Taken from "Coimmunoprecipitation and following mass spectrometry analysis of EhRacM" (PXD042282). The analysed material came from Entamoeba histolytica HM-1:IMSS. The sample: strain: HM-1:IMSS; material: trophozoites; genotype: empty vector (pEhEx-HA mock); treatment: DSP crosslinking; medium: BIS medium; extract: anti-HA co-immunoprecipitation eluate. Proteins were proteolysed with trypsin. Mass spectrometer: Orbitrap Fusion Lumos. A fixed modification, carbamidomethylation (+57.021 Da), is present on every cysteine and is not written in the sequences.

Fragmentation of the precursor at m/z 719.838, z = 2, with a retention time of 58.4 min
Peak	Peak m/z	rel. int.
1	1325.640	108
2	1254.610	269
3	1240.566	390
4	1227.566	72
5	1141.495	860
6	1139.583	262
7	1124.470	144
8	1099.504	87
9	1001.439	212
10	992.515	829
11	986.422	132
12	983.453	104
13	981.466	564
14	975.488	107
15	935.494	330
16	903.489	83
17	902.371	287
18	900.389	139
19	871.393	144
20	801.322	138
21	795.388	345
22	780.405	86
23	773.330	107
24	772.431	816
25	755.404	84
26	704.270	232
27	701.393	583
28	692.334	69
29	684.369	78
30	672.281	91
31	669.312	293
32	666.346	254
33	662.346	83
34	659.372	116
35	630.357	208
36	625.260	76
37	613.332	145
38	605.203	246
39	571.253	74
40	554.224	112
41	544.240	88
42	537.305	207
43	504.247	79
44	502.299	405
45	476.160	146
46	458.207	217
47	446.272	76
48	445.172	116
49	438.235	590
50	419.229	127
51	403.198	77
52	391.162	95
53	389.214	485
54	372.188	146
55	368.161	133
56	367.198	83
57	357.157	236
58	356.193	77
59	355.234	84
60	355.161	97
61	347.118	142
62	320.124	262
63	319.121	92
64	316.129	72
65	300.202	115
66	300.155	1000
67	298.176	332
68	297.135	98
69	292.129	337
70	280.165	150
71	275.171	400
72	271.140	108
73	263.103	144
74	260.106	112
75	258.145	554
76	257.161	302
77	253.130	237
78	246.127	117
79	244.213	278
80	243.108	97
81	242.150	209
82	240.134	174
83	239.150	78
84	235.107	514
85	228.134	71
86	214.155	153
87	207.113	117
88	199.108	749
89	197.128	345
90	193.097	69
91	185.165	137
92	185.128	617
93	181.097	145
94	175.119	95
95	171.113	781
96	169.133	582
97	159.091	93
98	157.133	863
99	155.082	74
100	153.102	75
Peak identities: {"immonium W": 159.091, "a(2)": 171.113, "b(2)-H2O": 181.097, "b(2)": 199.108, "y(2)-H2O": 257.161, "y(2)-NH3": 258.145, "y(2)": 275.171, "b(3)-H2O": 280.165, "b(3)": 298.176, "internal-PVC": 357.157, "y(3)": 438.235, "internal-WEE": 445.172, "b(4)": 458.207, "internal-CWE": 476.160, "y(4)": 537.305, "internal-WEEV": 544.240, "y(8)++": 571.253, "internal-CWEE": 605.203, "y(5)": 666.346, "y(10)++": 669.312, "internal-PVCWE": 672.281, "b(6)": 773.330, "y(6)": 795.388, "internal-PVCWEE": 801.322, "b(7)": 902.371, "y(7)": 981.466, "b(8)": 1001.439, "y(8)-NH3": 1124.470, "y(8)": 1141.495, "y(9)": 1240.566}
Proposed peptide: TPVCWEEVYQK 99%
Modifications: only the fixed ones; Chemical formula: C65H95N15O20S; Theoretical neutral mass: 1437.6599 Da; Matched intensity: 38%; Bonds covered: 9 of 10; Protein match: Beta-hexosaminidase subunit beta (HEXB, Q86M34); Neutral mass: 1437.661 Da; Stretches of unproven order: Q10-K11
Likely co-fragmented peptide: LADFGYAAQLNQK/2 at m/z 719.87, with b(2) 185.128, b(3) 300.155, y(3) 389.214, y(4) 502.299, b(5) 504.247, y(5) 630.357, y(6) 701.393, y(7) 772.431, y(8) 935.494, y(9) 992.515, y(10) 1139.583, y(11) 1254.610, y(12) 1325.640